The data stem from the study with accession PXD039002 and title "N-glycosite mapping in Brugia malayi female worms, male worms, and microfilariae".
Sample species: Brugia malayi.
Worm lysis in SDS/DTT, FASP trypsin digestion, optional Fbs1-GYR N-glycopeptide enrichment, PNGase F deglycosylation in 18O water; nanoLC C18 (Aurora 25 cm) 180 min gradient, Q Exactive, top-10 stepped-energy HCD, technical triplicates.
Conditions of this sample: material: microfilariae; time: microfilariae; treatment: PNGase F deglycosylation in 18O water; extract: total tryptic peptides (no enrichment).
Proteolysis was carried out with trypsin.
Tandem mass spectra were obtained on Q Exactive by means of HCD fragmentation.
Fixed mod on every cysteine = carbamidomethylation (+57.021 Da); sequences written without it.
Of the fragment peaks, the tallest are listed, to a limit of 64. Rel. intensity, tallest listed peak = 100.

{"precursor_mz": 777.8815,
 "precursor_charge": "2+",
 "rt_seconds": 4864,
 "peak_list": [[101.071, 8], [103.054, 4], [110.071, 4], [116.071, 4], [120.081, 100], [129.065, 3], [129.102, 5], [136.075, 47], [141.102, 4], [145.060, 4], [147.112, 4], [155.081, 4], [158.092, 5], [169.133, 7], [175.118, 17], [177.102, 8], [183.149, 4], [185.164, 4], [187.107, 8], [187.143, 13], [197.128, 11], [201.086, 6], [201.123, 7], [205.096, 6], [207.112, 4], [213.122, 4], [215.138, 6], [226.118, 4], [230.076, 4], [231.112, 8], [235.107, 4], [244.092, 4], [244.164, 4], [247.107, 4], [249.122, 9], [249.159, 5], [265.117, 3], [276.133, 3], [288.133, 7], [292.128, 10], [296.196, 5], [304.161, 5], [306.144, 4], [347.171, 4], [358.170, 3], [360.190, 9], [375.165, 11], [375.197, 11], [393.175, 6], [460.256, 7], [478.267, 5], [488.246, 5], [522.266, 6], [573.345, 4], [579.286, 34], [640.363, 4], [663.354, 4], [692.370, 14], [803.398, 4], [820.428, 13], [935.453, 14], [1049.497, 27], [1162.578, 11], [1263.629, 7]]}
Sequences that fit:
- SGFTLNDQIGFAER, probability 99%
Mods: none | Formula: C68H103N19O23 | Monoisotopic mass: 1553.7474 Da | Precursor error: +0.7 ppm | Share of listed intensity explained: 69% | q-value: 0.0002 | Source protein: BMA-ENPL-1, isoform b (bma-enpl-1, A0A1P6C609) | Protein positions: 728-741 | Order not shown by the fragments: S1-G2
Ion assignments: [(101.071, "immonium Q"), (120.081, "immonium F"), (145.060, "b2"), (158.092, "y1-NH3"), (175.118, "y1"), (177.102, "int GF-CO"), (187.143, "int TL-CO"), (197.128, "int TL-H2O"), (201.086, "int AE"), (205.096, "int GF"), (215.138, "int TL"), (230.076, "int ND"), (231.112, "int FT-H2O"), (244.092, "int DQ"), (249.122, "int FT"), (276.133, "int GFA"), (288.133, "int GFT-H2O"), (292.128, "b3"), (304.161, "y2"), (306.144, "int GFT"), (358.170, "y3-NH3"), (375.165, "b4-H2O"), (375.197, "y3"), (393.175, "b4"), (488.246, "b5-H2O"), (522.266, "y4"), (579.286, "y5"), (692.370, "y6"), (803.398, "y7-NH3"), (820.428, "y7"), (935.453, "y8"), (1049.497, "y9"), (1162.578, "y10"), (1263.629, "y11")]